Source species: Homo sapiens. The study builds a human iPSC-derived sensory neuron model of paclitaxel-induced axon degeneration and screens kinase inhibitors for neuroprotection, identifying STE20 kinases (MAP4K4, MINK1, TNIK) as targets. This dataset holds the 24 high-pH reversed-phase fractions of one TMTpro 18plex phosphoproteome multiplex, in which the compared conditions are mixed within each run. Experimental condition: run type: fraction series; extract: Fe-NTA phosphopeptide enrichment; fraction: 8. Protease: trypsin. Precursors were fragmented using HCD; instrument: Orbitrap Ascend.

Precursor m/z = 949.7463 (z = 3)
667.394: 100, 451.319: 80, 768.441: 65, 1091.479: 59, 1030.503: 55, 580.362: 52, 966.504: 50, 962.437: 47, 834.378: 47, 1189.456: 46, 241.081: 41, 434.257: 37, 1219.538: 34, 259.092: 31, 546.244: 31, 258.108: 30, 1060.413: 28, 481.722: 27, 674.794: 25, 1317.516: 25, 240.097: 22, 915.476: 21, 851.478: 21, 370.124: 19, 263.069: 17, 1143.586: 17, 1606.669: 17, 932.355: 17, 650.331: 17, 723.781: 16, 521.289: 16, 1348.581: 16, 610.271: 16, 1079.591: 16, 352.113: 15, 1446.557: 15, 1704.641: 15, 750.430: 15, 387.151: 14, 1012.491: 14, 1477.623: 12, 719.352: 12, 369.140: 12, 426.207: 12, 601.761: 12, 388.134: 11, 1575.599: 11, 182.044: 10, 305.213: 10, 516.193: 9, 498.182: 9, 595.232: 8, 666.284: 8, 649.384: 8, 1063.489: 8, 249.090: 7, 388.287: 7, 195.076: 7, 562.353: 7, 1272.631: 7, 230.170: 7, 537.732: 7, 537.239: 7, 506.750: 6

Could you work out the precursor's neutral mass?
2846.217 Da; that is (m/z − 1.00728) times 3.

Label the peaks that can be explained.
451.319 -> y1 +K[+304.2071], 580.362 -> y2 +E, 667.394 -> y3 +S, 768.441 -> y4 +T, 915.476 -> y5 +M[+15.9949], 1030.503 -> y6 +D, 1143.586 -> y7 +I, 1272.631 -> y8 +E, 434.257 -> b1 +[+304.2071]-E, 521.289 -> b2 +S, 650.331 -> b3 +E, 932.355 -> b5 +S[+79.9663]D, 1060.413 -> b6 +Q, 1189.456 -> b7 +E, 1317.516 -> b8 +Q, 1446.557 -> b9 +E, 1575.599 -> b10 +E, 1704.641 -> b11 +E, 562.353 -> y2-18, 649.384 -> y3-18, 750.430 -> y4-18, 851.478 -> y5-64, 966.504 -> y6-64, 1012.491 -> y6-18, 506.750 -> y6-18(2+), 1079.591 -> y7-64, 719.352 -> b4-98, 834.378 -> b5-98, 962.437 -> b6-98, 1091.479 -> b7-98, 1219.538 -> b8-98, 1348.581 -> b9-98, 1477.623 -> b10-98, 1606.669 -> b11-98, 240.097 -> internal QE-18, 241.081 -> internal EE-18, 249.090 -> internal M[+15.9949]T, 258.108 -> internal QE, 259.092 -> internal EE, 263.069 -> internal DM[+15.9949], 369.140 -> internal EQE-18, 370.124 -> internal EEE-18, 387.151 -> internal EQE, 388.134 -> internal EEE, 516.193 -> internal EQEE, 305.213 -> cleaved tag

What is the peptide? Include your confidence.
#1 [+304.2071]-ESES[+79.9663]DQEQEEEIDM[+15.9949]TSEK[+304.2071], secure, 99%